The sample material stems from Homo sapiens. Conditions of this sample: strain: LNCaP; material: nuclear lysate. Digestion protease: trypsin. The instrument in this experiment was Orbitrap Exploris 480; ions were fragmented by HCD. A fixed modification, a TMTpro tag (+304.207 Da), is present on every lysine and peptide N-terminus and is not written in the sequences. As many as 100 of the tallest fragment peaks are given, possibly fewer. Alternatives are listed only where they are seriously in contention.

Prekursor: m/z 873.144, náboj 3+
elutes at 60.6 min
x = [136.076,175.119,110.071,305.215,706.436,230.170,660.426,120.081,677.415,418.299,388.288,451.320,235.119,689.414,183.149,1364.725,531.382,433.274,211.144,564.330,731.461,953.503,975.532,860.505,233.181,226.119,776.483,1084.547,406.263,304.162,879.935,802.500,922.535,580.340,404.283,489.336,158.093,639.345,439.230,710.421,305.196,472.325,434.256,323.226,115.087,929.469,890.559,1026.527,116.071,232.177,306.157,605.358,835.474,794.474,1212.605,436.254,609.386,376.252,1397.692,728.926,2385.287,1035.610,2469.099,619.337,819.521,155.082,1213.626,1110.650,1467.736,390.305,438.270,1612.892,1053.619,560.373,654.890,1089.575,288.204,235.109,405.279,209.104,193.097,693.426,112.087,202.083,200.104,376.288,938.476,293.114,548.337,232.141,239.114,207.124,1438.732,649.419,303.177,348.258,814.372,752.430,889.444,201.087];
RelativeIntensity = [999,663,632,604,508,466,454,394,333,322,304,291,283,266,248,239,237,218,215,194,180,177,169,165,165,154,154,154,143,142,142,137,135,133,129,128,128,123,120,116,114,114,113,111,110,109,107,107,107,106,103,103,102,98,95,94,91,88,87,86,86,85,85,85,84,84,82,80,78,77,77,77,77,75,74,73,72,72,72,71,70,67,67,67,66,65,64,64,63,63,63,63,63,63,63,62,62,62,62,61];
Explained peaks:
112.087 → imm R-NH3
120.081 → imm F
136.076 → imm Y
158.093 → y1-NH3
175.119 → y1
304.162 → y2
305.215 → intact tag
406.263 → a1
434.256 → b1
438.270 → internal-PQIV
619.337 → b3
814.372 → y6
1026.527 → y8
1364.725 → y11
1467.736 → y12
Candidate: EANVKCPQIVIAFYEER
Posterior probability: 99%
Next best: n/a
Monoisotopic mass: 2616.4231 Da
Bond coverage: 8 of 16
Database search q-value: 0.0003
Source protein: Chromobox protein homolog 5 (CBX5, P45973)
Protein positions: 155-171
Protein's organism: Homo sapiens